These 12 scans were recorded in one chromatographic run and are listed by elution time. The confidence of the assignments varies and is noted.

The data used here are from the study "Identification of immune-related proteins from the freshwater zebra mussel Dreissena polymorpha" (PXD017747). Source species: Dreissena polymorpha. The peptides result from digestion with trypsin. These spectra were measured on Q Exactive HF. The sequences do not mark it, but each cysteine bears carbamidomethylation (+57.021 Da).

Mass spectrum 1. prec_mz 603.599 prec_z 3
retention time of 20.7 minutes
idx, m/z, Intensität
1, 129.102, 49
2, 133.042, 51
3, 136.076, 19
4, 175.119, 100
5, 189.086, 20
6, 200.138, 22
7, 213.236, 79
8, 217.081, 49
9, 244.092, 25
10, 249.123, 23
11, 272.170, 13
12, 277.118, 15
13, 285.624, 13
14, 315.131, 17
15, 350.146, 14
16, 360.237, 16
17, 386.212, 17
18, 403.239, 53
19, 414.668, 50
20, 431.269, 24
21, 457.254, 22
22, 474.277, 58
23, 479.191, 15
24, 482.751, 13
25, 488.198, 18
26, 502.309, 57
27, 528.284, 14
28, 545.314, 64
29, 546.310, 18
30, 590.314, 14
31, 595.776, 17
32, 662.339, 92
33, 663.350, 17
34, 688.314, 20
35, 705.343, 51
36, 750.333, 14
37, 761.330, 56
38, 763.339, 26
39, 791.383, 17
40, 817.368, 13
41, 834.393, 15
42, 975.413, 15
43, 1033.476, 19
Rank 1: CKGHSEEFECAAGK[Carbamyl]R
Confidence: 0.90
Monoisotopic mass: 1807.7730 Da
Matched intensity: 52%
From protein: Uncharacterized protein (DPMN_031324, A0A9D4RH80)
Order taken from the database: C1-S5, G13-K14
Matched peaks: 133.04 [a1], 175.12 [y1], 189.09 [SE-CO internal], 217.08 [SE internal], 249.12 [EF-CO internal], 277.12 [EF internal], 285.62 [b5++], 350.15 [b6++], 386.21 [y3-NH3], 403.24 [y3], 414.67 [b7++], 457.25 [y4-NH3], 474.28 [y4], 479.19 [b8-H2O++], 488.20 [b8++], 528.28 [y5-NH3], 545.31 [y5], 688.31 [y6-NH3], 705.34 [y6], 817.37 [y7-NH3], 834.39 [y7]

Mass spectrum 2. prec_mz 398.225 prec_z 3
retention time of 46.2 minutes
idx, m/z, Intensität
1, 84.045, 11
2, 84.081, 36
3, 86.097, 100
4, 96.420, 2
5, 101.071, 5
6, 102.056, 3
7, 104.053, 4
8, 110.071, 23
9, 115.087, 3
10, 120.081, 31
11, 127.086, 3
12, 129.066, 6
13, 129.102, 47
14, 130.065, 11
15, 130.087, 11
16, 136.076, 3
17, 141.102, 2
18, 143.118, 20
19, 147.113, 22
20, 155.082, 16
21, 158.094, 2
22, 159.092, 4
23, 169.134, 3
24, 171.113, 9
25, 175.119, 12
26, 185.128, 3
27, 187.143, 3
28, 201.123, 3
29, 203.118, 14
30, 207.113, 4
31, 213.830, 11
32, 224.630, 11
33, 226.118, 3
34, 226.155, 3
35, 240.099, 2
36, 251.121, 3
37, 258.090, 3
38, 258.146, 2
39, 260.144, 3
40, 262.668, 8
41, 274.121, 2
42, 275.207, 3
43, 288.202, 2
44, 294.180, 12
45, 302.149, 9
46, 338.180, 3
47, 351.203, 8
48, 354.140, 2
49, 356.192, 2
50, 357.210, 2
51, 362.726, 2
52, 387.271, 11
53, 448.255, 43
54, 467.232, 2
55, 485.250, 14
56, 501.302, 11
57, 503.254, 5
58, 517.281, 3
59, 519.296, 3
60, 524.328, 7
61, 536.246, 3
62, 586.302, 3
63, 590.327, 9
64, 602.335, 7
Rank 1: KSWTVAAPGFK selected as M+1
Confidence: 0.99
Monoisotopic mass: 1190.6448 Da
Matched intensity: 44%
From protein: Uncharacterized protein (DPMN_186670, A0A9D4DQ24)
Order taken from the database: K1-T4
Matched peaks: 84.08 [imm. K-NH3], 120.08 [imm. F], 129.10 [y1-H2O], 130.09 [y1-NH3], 147.11 [y1], 159.09 [imm. W], 224.63 [y4++], 226.12 [APG internal], 294.18 [y2], 302.15 [PGF internal], 351.20 [y3], 448.26 [y4], 485.25 [b4-H2O], 503.25 [b4], 519.30 [y5], 590.33 [y6], 602.34 [b5]

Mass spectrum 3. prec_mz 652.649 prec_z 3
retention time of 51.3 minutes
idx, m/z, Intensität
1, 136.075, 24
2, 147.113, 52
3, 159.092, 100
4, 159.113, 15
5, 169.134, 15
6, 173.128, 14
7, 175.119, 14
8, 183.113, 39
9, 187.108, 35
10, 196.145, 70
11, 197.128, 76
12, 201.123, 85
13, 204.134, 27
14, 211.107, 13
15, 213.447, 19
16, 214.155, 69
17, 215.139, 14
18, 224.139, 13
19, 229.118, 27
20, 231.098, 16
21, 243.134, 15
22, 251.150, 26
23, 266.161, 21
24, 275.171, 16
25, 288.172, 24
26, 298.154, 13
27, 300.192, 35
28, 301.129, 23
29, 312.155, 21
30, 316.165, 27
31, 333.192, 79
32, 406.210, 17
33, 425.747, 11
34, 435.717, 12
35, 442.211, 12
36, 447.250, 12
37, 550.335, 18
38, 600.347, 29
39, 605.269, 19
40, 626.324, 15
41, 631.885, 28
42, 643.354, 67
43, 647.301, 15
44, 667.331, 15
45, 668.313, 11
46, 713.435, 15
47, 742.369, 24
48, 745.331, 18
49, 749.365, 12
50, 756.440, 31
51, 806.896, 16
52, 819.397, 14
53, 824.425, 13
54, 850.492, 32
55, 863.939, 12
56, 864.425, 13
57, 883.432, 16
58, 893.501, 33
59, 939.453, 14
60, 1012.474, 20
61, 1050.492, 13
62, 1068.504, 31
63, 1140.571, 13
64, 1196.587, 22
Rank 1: QISMYHKEDGSFTVWK
Confidence: 0.40
Matched peaks: 136.08 [imm. Y], 147.11 [y1], 159.09 [imm. W], 214.16 [a2], 224.14 [b2-H2O], 312.16 [b3-NH3], 316.17 [y2-NH3], 333.19 [y2], 435.72 [b7-H2O++], 442.21 [b4-H2O], 605.27 [b5-H2O], 667.33 [y11++], 824.43 [y7], 939.45 [y8], 1050.49 [y9-H2O], 1068.50 [y9], 1196.59 [y10]

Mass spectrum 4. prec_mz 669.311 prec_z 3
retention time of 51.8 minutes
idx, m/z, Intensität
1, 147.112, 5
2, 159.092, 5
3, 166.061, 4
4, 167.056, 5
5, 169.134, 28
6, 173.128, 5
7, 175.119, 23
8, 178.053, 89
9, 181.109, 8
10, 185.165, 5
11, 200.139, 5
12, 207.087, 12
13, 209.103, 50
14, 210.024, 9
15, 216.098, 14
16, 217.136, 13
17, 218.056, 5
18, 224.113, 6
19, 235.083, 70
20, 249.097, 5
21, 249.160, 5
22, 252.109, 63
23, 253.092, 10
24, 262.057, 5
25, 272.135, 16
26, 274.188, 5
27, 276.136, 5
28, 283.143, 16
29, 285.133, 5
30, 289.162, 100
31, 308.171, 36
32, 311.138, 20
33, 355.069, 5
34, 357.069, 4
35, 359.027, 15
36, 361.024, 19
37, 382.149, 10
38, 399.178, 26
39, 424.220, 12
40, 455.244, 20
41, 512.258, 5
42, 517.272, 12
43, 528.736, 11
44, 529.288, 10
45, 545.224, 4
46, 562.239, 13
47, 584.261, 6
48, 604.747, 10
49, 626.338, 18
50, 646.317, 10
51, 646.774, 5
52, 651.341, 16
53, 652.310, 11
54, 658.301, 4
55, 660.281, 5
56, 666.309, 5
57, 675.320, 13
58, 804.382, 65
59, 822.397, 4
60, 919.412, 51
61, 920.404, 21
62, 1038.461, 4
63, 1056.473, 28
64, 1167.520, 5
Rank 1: unknown

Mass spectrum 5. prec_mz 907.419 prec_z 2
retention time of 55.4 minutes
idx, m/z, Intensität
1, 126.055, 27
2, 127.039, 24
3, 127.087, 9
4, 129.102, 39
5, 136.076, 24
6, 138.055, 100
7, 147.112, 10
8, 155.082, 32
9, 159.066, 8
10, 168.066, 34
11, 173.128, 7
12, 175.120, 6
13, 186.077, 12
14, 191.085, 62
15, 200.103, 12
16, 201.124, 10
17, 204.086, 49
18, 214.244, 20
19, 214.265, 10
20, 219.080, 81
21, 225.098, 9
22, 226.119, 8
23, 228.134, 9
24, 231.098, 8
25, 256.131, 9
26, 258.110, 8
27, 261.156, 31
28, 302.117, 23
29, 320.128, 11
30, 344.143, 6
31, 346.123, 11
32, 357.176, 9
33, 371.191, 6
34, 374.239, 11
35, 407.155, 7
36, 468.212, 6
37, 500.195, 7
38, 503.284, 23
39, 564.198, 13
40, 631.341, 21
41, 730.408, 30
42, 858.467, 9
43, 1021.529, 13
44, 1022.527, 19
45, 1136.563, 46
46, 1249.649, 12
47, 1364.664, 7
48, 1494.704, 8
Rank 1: M[Oxidation]ATEDIDYQVQELNK selected as M+1
Confidence: 0.99
Monoisotopic mass: 1811.8247 Da
Matched intensity: 62%
From protein: Uncharacterized protein (DPMN_083583, A0A9D3YCU6)
Order taken from the database: M1-A2
Matched peaks: 129.10 [y1-H2O], 136.08 [imm. Y], 147.11 [y1], 155.08 [b2-CH4SO], 191.09 [a2], 219.08 [b2], 228.13 [QV internal], 231.10 [TE internal], 256.13 [b3-CH4SO], 258.11 [QE internal], 261.16 [y2], 302.12 [b3-H2O], 320.13 [b3], 344.14 [DID internal], 346.12 [TED internal], 357.18 [VQE internal], 371.19 [QEL internal], 374.24 [y3], 407.16 [DYQ internal], 500.20 [b5-CH4SO], 503.28 [y4], 564.20 [b5], 631.34 [y5], 730.41 [y6], 858.47 [y7], 1021.53 [y8], 1022.53 [y8 isotope], 1136.56 [y9], 1249.65 [y10], 1364.66 [y11]

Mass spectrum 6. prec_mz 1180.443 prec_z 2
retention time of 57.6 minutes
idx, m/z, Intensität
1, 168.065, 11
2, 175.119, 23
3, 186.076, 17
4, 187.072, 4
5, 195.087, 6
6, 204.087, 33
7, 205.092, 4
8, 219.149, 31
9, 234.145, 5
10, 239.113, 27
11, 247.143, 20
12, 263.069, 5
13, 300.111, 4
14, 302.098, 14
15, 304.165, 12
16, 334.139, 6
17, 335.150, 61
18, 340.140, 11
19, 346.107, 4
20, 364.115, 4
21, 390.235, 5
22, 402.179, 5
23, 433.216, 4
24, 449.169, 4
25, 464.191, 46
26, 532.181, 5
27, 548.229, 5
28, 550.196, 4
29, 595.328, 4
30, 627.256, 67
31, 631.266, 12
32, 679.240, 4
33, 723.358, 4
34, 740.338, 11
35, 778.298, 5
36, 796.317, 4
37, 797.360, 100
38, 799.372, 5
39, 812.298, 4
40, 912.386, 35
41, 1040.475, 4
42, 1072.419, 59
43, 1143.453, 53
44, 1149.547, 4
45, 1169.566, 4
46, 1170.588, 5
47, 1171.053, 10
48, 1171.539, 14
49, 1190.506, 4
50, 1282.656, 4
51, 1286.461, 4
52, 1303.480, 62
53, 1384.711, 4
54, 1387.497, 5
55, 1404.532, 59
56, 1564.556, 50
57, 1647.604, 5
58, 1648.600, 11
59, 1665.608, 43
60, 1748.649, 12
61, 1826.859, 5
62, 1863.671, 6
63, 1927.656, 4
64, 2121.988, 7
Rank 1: no confident match

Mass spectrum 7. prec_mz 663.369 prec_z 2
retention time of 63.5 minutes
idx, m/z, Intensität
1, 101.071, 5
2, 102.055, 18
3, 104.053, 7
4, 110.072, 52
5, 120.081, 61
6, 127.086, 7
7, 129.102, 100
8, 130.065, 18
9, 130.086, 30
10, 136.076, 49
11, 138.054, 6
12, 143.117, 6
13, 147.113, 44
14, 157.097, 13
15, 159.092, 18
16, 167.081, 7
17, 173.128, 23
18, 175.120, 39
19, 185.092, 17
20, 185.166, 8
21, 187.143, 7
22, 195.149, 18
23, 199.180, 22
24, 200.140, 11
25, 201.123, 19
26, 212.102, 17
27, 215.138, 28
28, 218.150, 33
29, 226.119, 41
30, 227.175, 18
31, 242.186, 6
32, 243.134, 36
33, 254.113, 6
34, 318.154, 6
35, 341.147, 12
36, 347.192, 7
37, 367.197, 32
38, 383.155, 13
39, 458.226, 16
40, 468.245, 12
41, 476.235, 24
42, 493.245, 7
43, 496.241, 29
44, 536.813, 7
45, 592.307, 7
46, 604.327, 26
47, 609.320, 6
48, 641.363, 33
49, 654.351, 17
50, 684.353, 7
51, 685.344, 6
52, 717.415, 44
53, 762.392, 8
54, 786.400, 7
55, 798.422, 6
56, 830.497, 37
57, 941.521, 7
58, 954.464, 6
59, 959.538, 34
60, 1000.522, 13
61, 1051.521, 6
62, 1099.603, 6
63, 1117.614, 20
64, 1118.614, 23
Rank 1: N[Ammonia-loss]GVLEIIKEEAK
Confidence: 0.70
Matched peaks: 102.06 [imm. E], 129.10 [y1-H2O], 130.09 [y1-NH3], 147.11 [y1], 200.14 [y2-H2O], 201.12 [y2-NH3], 218.15 [y2], 226.12 [a3], 254.11 [b3], 347.19 [y3], 367.20 [b4], 458.23 [y4-H2O], 468.25 [a5], 476.24 [y4], 496.24 [b5], 536.81 [y9++], 604.33 [y5], 609.32 [b6], 717.42 [y6], 830.50 [y7], 941.52 [y8-H2O], 959.54 [y8]

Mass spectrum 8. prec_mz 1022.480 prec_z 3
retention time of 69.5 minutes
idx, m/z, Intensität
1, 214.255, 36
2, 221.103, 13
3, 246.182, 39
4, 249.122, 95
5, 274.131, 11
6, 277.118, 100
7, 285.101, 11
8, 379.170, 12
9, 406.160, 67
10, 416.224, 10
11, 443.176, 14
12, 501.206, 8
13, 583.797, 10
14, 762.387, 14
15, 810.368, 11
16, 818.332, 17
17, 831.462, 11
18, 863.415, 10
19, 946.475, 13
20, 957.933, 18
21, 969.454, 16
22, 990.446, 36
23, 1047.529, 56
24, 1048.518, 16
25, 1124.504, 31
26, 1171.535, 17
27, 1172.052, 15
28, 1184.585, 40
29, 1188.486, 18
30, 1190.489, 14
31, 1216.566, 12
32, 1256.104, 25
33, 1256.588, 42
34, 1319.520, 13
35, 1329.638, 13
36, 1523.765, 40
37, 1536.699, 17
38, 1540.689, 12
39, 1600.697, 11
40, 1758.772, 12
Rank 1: FEEFGLSTESHFEPEIHTDTNQLEVK selected as M+2
Confidence: 0.90
Monoisotopic mass: 3062.4145 Da
Matched intensity: 56%
Order taken from the database: F1-E2, G5-S7, T8-E13, P14-I16, T20-E24, V25-K26
Matched peaks: 246.18 [y2], 249.12 [a2], 277.12 [b2], 406.16 [b3], 501.21 [ESHF internal], 583.80 [y10-H2O++], 762.39 [y13++], 810.37 [b7], 831.46 [y7], 946.48 [y8], 1047.53 [y9], 1184.59 [y10], 1256.10 [y22++], 1329.64 [y23++], 1523.77 [y13]

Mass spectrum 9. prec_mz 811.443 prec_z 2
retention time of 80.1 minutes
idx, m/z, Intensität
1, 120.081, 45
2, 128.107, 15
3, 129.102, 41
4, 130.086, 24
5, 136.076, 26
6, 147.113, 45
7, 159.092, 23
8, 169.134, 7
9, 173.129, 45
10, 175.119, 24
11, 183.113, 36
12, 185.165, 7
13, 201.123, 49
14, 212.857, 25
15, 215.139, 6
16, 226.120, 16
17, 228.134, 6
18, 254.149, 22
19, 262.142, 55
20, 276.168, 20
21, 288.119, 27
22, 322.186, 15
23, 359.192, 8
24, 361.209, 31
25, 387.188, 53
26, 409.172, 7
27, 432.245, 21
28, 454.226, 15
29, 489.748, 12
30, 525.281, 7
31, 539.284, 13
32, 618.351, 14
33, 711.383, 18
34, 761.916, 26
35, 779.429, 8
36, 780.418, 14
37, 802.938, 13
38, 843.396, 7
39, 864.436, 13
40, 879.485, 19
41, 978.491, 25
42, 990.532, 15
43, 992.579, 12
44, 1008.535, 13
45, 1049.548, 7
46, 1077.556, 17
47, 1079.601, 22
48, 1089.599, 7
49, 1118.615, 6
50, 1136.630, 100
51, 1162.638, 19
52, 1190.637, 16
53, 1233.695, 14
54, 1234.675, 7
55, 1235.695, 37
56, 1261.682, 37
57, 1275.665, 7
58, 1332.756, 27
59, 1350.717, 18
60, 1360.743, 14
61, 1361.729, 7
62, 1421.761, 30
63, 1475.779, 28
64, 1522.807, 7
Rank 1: unknown

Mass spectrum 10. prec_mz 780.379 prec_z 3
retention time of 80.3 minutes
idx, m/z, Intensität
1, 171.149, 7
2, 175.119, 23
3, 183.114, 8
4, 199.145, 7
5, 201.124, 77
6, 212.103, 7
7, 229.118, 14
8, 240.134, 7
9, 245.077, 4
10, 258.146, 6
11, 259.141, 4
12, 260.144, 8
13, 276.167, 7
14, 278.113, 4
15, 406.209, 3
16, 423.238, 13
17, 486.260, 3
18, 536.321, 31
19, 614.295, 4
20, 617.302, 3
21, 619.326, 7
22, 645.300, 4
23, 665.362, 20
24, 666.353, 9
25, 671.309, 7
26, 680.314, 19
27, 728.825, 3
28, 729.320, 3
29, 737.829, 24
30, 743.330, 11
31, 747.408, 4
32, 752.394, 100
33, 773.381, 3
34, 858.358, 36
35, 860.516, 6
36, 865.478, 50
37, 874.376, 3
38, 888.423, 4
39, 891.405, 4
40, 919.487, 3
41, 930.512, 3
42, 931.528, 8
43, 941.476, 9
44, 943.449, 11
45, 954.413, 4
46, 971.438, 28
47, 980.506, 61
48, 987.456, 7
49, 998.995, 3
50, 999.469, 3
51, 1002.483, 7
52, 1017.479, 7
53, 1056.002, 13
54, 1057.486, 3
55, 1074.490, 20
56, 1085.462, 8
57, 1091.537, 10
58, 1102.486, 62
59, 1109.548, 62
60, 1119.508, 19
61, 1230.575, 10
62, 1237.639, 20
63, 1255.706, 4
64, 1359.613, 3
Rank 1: DLNDERDLMKEDISELFTR
Confidence: 0.75
Matched peaks: 175.12 [y1], 201.12 [a2], 229.12 [b2], 240.13 [KE-H2O internal], 245.08 [DE internal], 258.15 [KE internal], 259.14 [y2-NH3], 260.14 [MK internal], 276.17 [y2], 406.21 [y3-NH3], 423.24 [y3], 536.32 [y4], 619.33 [y10++], 665.36 [y5], 671.31 [b11-H2O++], 680.31 [b11++], 728.83 [b12-H2O++], 729.32 [b12-NH3++], 737.83 [b12++], 743.33 [b6], 752.39 [y6], 858.36 [b7], 865.48 [y7], 941.48 [y15++], 943.45 [a8], 954.41 [b8-NH3], 971.44 [b8], 980.51 [y8], 999.00 [y16++], 1056.00 [y17++], 1074.49 [b18-NH3++], 1085.46 [b9-NH3], 1091.54 [y9-H2O], 1102.49 [b9], 1109.55 [y9], 1230.58 [b10], 1237.64 [y10], 1359.61 [b11]

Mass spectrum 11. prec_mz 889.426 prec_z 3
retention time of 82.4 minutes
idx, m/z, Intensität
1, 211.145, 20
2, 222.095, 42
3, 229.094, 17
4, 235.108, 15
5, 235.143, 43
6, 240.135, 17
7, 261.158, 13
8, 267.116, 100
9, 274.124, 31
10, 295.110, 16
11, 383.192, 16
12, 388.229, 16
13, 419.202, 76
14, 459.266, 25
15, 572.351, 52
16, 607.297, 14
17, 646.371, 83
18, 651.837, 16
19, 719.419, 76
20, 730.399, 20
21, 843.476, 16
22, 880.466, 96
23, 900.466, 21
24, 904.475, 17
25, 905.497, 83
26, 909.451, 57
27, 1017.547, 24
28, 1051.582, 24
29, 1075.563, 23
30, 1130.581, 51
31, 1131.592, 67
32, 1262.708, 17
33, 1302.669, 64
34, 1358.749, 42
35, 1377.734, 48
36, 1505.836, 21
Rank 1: MYN[Deamidated]NNDLYMKDVEKWFLAAAAR selected as M+2
Confidence: 0.30
Alternatives: MYNNN[Deamidated]DLYMKDVEKWFLAAAAR selected as M+2 (confidence 0.30); MYNN[Deamidated]NDLYMKDVEKWFLAAAAR selected as M+2 (confidence 0.25)
From protein: VWFD domain-containing protein (DPMN_105036, A0A9D4H8U5)
Matched peaks for the leading candidate: 267.12 [a2], 295.11 [b2], 388.23 [y4], 459.27 [y5], 572.35 [y6], 719.42 [y7], 905.50 [y8]

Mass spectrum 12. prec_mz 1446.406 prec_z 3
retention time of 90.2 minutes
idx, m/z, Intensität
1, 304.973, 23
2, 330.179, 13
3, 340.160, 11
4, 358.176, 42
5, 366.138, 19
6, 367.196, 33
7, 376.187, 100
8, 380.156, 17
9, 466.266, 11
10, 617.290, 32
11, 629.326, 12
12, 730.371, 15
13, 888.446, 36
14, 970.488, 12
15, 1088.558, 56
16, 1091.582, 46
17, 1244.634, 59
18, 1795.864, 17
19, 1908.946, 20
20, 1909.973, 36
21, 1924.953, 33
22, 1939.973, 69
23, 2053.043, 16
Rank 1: EFVLPTFGVDITTDTENKYILPNQENIGVTVSATYVYGK selected as M+1
Confidence: 0.65
Alternatives: EFVLPTFGVDITTDTEN[Deamidated]KYILPNQENIGVTVSATYVYGK (confidence 0.25)
The 1 Da shift has two readings: isotope or deamidation.
From protein: Uncharacterized protein (DPMN_187043, A0A9D4I746)
Matched peaks for the leading candidate: 340.16 [PNQ internal], 358.18 [b3-H2O], 367.20 [y3], 376.19 [b3], 466.27 [y4], 617.29 [PTFGVD internal], 629.33 [y5], 730.37 [y6], 888.45 [y8], 970.49 [y18++], 1088.56 [y10], 1244.63 [y12], 1939.97 [y18], 2053.04 [y19]